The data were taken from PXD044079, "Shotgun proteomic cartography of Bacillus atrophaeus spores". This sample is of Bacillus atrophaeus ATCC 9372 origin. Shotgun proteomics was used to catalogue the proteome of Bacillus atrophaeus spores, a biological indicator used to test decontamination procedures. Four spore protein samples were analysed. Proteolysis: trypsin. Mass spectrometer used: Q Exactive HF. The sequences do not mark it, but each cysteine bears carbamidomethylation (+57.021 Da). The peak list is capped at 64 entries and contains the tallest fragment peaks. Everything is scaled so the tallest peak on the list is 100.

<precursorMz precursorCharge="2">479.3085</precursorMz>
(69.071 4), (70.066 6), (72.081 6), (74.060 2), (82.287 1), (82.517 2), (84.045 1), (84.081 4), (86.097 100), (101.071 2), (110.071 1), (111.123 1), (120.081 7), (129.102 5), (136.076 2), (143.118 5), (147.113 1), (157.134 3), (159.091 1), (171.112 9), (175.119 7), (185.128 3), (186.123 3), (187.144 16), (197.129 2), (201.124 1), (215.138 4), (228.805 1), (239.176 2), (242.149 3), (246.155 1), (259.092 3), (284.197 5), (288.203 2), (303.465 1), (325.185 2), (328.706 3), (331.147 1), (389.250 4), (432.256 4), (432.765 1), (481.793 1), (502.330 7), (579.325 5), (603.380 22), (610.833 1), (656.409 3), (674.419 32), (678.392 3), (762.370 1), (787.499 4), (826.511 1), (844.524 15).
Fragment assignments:
  175.119 y1 +R
  288.203 y2 +I
  389.250 y3 +T
  502.330 y4 +I
  603.380 y5 +T
  674.419 y6 +A
  787.499 y7 +I
  844.524 y8 +G
  171.112 b2 +IG
  284.197 b3 +I
  656.409 y6-H2O
  328.706 y6-H2O(2+)
  826.511 y8-H2O
  143.118 a2
  157.134 int IA-CO
  185.128 int IA
  187.144 int TI-CO
  197.129 int TI-H2O
  215.138 int TI
  242.149 int GIA
  74.060 imm(T)
  86.097 imm(L/I)
Leading candidate: IGIATITIR (almost certain)
Modifications: none; Chemical formula: C43H80N12O12; Theoretical neutral mass: 956.6019 Da; Share of listed intensity explained: 76%; Cleavages seen: 8 of 8; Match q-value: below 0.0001; Source protein: Non-homologous end joining protein Ku (ku, A0ABN3Z7J4); Taxon: Bacillus atrophaeus; Observed mass: 956.602 Da